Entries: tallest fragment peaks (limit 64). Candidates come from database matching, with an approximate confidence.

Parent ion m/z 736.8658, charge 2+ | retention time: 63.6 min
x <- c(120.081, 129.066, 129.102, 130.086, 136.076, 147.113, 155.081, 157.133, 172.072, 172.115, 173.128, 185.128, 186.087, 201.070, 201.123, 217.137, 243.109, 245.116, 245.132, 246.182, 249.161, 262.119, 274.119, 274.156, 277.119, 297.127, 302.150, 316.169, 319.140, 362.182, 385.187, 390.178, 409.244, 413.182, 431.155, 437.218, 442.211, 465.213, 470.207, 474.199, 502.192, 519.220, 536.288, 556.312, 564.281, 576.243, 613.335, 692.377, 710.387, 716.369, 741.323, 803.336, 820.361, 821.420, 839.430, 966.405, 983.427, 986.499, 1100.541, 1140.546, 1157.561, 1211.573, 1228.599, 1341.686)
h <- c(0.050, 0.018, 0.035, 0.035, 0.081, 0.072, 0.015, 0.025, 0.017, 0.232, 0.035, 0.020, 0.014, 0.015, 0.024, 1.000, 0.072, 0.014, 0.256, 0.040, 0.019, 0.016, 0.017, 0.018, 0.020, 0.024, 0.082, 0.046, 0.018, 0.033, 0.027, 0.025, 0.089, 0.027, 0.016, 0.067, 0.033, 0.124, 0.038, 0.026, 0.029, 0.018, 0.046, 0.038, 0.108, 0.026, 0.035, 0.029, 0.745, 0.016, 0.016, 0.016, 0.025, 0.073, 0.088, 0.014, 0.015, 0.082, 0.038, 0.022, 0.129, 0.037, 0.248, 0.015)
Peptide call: MIAGNFEPGFYVK - almost certain, 99%
Modified residues: none
Formula: C70H101N15O18S
Precursor mass error: +0.1 ppm
Share of listed intensity explained: 81%
Cleavages seen: 12 of 12
Peak annotations: 120.081 [immonium F] | 129.066 [int. AG] | 129.102 [y1-H2O] | 130.086 [y1-NH3] | 136.076 [immonium Y] | 147.113 [y1] | 155.081 [int. PG] | 157.133 [int. IA-CO] | 172.072 [int. GN] | 185.128 [int. IA] | 217.137 [a2] | 243.109 [int. AGN] | 245.132 [b2] | 246.182 [y2] | 262.119 [int. NF] | 277.119 [int. FE] | 302.150 [int. PGF] | 316.169 [b3] | 319.140 [int. GNF] | 390.178 [int. AGNF] | 409.244 [y3] | 465.213 [int. PGFY] | 470.207 [b5-NH3] | 556.312 [y4] | 564.281 [int. PGFYV] | 613.335 [y5] | 710.387 [y6] | 821.420 [y7-H2O] | 839.430 [y7] | 986.499 [y8] | 1100.541 [y9] | 1140.546 [y10-NH3] | 1157.561 [y10] | 1211.573 [y11-NH3] | 1228.599 [y11] | 1341.686 [y12]

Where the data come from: The protein sample was treated with trypsin for digestion. The instrument was Orbitrap Exploris 480, and the fragmentation method was HCD.